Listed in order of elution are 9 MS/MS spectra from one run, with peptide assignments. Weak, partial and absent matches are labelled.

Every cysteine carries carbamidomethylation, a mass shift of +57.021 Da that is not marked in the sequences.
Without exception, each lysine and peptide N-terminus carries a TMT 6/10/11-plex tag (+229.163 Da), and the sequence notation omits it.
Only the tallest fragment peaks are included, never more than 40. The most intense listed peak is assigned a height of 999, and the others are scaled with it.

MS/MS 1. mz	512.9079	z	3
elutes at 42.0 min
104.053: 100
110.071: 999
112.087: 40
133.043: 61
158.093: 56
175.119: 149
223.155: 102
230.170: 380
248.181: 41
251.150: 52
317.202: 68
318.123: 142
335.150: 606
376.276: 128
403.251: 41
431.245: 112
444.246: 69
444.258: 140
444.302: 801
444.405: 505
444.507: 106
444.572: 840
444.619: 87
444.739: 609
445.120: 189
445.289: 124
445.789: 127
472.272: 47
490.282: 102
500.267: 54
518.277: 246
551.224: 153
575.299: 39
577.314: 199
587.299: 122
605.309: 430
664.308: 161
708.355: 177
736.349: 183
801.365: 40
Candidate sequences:
1) SNSSMHITDCR: very high
Backbone bonds with an ion: 9 of 10
Ion assignments: 175.119 y1, 335.150 y2, 551.224 y4, 664.308 y5, 801.365 y6, 317.202 b1, 431.245 b2, 518.277 b3, 605.309 b4, 736.349 b5, 158.093 y1-NH3, 318.123 y2-NH3, 500.267 b3-H2O, 587.299 b4-H2O, 403.251 a2, 490.282 a3, 577.314 a4, 708.355 a5, 223.155 internal-HI-CO, 251.150 internal-HI, 104.053 imm M, 110.071 imm H, 112.087 imm R-NH3, 133.043 imm C(cam), 230.170 intact tag

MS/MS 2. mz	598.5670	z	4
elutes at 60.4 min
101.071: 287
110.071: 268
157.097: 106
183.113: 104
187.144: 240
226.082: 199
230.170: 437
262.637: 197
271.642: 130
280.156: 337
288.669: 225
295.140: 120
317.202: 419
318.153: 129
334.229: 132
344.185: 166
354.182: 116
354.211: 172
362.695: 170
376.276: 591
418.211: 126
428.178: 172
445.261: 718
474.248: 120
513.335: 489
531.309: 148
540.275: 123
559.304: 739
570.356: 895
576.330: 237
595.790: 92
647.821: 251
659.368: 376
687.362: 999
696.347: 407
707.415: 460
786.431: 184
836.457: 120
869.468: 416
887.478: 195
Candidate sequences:
1) SQNQVTIPSQDQEHGHK: very high
Backbone bonds with an ion: 14 of 16
Ion assignments: 376.276 y1, 513.335 y2, 570.356 y3, 707.415 y4, 354.211 y4^2, 836.457 y5, 540.275 y7^2, 647.821 y9^2, 696.347 y10^2, 317.202 b1, 445.261 b2, 559.304 b3, 687.362 b4, 786.431 b5, 887.478 b6, 474.248 y6-NH3^2, 595.790 y8-NH3^2, 869.468 b6-H2O, 531.309 a3, 659.368 a4, 428.178 internal-PSQD, 101.071 imm Q, 110.071 imm H, 230.170 intact tag

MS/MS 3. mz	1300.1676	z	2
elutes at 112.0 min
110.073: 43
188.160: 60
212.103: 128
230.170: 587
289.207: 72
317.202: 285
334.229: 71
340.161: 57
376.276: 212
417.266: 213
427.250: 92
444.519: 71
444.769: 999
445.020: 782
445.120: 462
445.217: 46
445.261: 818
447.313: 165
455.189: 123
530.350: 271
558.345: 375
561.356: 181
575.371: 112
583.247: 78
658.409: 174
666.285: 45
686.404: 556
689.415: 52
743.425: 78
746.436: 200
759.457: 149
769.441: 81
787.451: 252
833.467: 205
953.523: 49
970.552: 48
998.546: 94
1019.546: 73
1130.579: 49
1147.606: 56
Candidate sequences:
1) SQIQTPNPNQDQWSGQNAK: very high
Backbone bonds with an ion: 14 of 18
Ion assignments: 376.276 y1, 447.313 y2, 561.356 y3, 689.415 y4, 746.436 y5, 833.467 y6, 1019.546 y7, 1147.606 y8, 317.202 b1, 445.261 b2, 558.345 b3, 686.404 b4, 787.451 b5, 998.546 b7, 1130.579 y8-NH3, 427.250 b2-H2O, 769.441 b5-H2O, 289.207 a1, 417.266 a2, 530.350 a3, 658.409 a4, 759.457 a5, 970.552 a7, 212.103 internal-PN, 340.161 internal-PNQ, 455.189 internal-PNQD, 583.247 internal-PNQDQ, 666.285 internal-PNPNQD, 230.170 intact tag

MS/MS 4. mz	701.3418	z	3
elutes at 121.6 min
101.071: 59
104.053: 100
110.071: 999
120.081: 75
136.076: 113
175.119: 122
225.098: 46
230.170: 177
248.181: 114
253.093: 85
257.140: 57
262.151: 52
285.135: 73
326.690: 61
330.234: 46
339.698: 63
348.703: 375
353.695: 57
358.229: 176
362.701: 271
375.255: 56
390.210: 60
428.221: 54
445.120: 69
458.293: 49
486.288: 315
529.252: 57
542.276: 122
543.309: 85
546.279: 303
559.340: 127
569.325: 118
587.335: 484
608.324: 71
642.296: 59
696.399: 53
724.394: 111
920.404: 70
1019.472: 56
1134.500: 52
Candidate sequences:
1) QQTHMLDVMQDHFSR: very high
Backbone bonds with an ion: 11 of 14
Ion assignments: 175.119 y1, 262.151 y2, 546.279 y4, 920.404 y7, 1019.472 y8, 1134.500 y9, 358.229 b1, 486.288 b2, 587.335 b3, 724.394 b4, 362.701 b4^2, 428.221 b5^2, 542.276 b7^2, 529.252 y4-NH3, 569.325 b3-H2O, 353.695 b4-H2O^2, 330.234 a1, 458.293 a2, 559.340 a3, 696.399 a4, 225.098 internal-DH-CO, 253.093 internal-DH, 257.140 internal-HF-CO, 285.135 internal-HF, 101.071 imm Q, 104.053 imm M, 110.071 imm H, 120.081 imm F, 230.170 intact tag

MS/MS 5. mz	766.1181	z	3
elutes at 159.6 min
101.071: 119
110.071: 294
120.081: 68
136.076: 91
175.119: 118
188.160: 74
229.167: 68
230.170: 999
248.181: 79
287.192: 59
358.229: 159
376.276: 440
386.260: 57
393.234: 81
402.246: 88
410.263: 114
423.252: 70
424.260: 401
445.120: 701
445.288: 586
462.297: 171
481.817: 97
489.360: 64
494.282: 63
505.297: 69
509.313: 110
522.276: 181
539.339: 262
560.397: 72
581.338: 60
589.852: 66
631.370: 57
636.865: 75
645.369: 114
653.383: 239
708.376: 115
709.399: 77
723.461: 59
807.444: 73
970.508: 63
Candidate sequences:
1) GYPKPLTSLGLPPDVQR: low
Ion assignments: 175.119 y1, 402.246 y3, 287.192 b1, 807.444 y7-NH3, 101.071 imm Q, 136.076 imm Y, 230.170 intact tag

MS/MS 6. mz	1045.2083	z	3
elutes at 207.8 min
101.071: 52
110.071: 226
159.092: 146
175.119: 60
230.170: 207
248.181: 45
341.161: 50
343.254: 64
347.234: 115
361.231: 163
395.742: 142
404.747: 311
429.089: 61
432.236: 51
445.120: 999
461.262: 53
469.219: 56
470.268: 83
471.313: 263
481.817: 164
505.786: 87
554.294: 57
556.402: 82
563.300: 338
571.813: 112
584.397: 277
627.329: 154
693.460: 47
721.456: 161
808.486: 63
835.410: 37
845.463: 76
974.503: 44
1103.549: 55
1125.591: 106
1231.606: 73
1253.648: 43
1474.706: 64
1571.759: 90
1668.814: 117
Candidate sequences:
1) LQIHSMADQVLPPGWQEEQAITWAR: very high
Backbone bonds with an ion: 18 of 24
Ion assignments: 175.119 y1, 432.236 y3, 845.463 y7, 974.503 y8, 1103.549 y9, 1231.606 y10, 1474.706 y12, 1571.759 y13, 1668.814 y14, 343.254 b1, 471.313 b2, 584.397 b3, 721.456 b4, 361.231 b4^2, 808.486 b5, 404.747 b5^2, 470.268 b6^2, 505.786 b7^2, 1125.591 b8, 563.300 b8^2, 1253.648 b9, 627.329 b9^2, 395.742 b5-H2O^2, 461.262 b6-H2O^2, 554.294 b8-H2O^2, 556.402 a3, 693.460 a4, 341.161 internal-PGW, 469.219 internal-IHSM, 101.071 imm Q, 110.071 imm H, 159.092 imm W, 230.170 intact tag

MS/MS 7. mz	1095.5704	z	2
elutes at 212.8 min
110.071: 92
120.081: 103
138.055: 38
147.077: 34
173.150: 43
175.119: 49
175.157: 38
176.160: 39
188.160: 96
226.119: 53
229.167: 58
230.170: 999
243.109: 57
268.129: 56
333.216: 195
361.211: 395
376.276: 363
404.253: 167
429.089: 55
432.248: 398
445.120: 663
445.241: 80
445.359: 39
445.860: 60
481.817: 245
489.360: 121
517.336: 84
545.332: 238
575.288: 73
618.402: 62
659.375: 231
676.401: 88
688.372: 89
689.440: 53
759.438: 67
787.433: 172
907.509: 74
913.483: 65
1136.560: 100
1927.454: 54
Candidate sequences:
1) MALNQFSDMSFAEIK: very high
Backbone bonds with an ion: 10 of 14
Ion assignments: 376.276 y1, 489.360 y2, 618.402 y3, 689.440 y4, 361.211 b1, 432.248 b2, 545.332 b3, 659.375 b4, 787.433 b5, 1136.560 b8, 333.216 a1, 404.253 a2, 517.336 a3, 759.438 a5, 243.109 internal-NQ, 120.081 imm F, 230.170 intact tag

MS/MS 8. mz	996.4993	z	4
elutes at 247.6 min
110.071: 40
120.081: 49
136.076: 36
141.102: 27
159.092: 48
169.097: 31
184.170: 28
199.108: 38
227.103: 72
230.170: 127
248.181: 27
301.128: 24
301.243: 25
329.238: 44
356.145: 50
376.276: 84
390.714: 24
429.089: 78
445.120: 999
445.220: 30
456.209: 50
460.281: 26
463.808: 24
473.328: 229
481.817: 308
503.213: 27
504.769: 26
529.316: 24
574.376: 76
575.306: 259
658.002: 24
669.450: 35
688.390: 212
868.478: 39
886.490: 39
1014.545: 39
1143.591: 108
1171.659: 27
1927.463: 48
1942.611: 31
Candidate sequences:
1) VMDLPTQEPALGTTCYASGWGSIEPEEFLTPK: high
Backbone bonds with an ion: 10 of 31
Ion assignments: 376.276 y1, 473.328 y2, 574.376 y3, 329.238 b1, 460.281 b2, 575.306 b3, 688.390 b4, 886.490 b6, 1014.545 b7, 1143.591 b8, 669.450 y4-H2O, 1171.659 y8-H2O, 868.478 b6-H2O, 301.243 a1, 301.128 internal-GWG, 356.145 internal-EPE, 456.209 internal-PTQE, 503.213 internal-PEEF, 120.081 imm F, 136.076 imm Y, 159.092 imm W, 230.170 intact tag

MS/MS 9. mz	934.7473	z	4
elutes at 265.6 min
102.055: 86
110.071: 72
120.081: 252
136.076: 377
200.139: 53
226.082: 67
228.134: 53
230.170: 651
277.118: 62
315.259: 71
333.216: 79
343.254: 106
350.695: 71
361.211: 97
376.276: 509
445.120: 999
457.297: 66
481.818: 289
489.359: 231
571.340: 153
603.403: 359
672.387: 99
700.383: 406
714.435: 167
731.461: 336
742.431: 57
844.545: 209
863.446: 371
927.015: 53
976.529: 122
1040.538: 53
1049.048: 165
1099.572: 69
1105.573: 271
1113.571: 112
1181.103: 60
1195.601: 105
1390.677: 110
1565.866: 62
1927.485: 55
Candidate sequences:
1) LNNEYLELNYKEDEYFENIIQNLK: very high
Backbone bonds with an ion: 15 of 23
Ion assignments: 376.276 y1, 489.359 y2, 603.403 y3, 731.461 y4, 844.545 y5, 343.254 b1, 457.297 b2, 571.340 b3, 700.383 b4, 863.446 b5, 976.529 b6, 1105.573 b7, 927.015 b11^2, 1049.048 b13^2, 1113.571 b14^2, 714.435 y4-NH3, 1040.538 b13-NH3^2, 315.259 a1, 672.387 a4, 200.139 internal-LN-CO, 228.134 internal-LN, 277.118 internal-FE, 102.055 imm E, 120.081 imm F, 136.076 imm Y, 230.170 intact tag

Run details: Origin (species): Homo sapiens. Recorded for this sample: material: seminal plasma. Enzyme: trypsin. The measurements used LTQ Orbitrap Velos as the mass spectrometer and HCD for fragmentation.